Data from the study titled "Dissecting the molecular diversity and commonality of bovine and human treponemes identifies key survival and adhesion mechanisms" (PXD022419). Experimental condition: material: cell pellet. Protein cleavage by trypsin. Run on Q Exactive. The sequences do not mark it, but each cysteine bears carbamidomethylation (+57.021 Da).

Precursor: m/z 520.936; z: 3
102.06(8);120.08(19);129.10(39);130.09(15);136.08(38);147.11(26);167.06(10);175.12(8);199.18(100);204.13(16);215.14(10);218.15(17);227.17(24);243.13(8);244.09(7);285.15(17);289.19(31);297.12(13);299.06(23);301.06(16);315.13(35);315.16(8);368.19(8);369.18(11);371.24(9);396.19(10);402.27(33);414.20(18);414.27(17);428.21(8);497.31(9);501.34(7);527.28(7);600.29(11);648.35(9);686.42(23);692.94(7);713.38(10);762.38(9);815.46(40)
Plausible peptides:
1) KEDLGGLM[+15.9949]EASPLGK	strong
Modified residues: oxidation on M8; Formula: C66H113N17O24S; Bond coverage: 5 of 14; Protein match: Leucine rich repeat-containing protein (HMPREF9195_00180, A0AA87TG20); Residues: 76-90
Peaks accounted for:
- y(1), 147.11
- y(2), 204.13
- y(4), 414.27
- b(6), 600.29
- b(7), 713.38
- y(1)-18, 129.10
- y(1)-17, 130.09
- Imm-E, 102.06
Probable second peptide in the scan: LLENAVIAAK, 2+, precursor 521.32. Ions: y(2) 218.15, b(2) 227.17, y(3) 289.19, y(4) 402.27, y(5) 501.34, y(7) 686.42, y(8) 815.46